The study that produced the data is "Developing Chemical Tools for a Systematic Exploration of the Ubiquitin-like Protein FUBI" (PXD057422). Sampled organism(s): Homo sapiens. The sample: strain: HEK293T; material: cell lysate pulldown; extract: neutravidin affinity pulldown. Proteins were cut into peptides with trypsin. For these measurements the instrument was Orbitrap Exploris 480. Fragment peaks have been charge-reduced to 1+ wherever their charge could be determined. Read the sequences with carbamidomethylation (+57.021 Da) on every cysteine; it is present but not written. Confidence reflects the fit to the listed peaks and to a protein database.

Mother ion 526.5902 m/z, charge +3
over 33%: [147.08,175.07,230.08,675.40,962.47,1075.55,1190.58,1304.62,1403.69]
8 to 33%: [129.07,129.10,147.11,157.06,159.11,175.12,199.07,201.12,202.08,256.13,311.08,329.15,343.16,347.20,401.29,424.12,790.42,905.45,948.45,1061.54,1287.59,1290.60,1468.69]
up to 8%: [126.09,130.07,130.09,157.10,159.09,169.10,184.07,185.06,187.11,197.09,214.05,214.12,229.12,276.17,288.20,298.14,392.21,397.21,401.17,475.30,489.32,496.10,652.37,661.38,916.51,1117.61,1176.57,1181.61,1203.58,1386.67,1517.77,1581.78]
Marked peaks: none made
Putative peptide: unidentified